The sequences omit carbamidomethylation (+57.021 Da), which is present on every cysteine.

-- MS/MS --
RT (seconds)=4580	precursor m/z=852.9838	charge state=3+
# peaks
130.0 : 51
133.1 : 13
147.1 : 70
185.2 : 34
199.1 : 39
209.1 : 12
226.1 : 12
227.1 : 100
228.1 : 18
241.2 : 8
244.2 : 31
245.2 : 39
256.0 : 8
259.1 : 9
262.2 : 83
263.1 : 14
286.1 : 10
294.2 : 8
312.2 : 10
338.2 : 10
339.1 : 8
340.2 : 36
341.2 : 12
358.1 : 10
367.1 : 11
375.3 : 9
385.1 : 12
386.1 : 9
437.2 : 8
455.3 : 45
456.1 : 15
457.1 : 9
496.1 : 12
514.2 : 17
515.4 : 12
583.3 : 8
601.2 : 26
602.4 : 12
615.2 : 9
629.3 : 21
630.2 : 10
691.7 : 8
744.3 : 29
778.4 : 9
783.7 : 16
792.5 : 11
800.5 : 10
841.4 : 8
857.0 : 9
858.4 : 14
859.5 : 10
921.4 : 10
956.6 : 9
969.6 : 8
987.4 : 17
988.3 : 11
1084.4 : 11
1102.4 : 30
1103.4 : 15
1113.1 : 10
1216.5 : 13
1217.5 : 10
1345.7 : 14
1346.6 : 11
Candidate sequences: {"ERNNDDNEDNEGS(+79.97)EEEPEIDQ": "confident, 99%"}
Modifications: phosphorylation on S13
Precursor error: +9.8 ppm
Explained intensity: 43%
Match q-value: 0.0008
Organism: Saccharomyces cerevisiae
Order not fixed by the main ion series: E1-R2, G12-E18
Matched peaks: 130.0 is y1-17, 147.1 is y1, 244.2 is y2-18 or y4-17^2+, 262.2 is y2, 286.1 is b2, 375.3 is y3, 514.2 is b4, 583.3 is y5-18, 601.2 is y5 or a5, 629.3 is b5, 630.2 is b5 13C, 744.3 is b6, 858.4 is b7, 987.4 is b8, 988.3 is b8 13C, 1084.4 is b9-18, 1102.4 is b9, 1103.4 is b9 13C, 1216.5 is b10, 1217.5 is b10 13C, 1345.7 is b11, 1346.6 is b11 13C

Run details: Species sampled: Saccharomyces cerevisiae. Proteins were digested with trypsin. Run on Orbitrap Fusion Lumos. Fragments were measured at unit resolution, so match them within 0.5 m/z.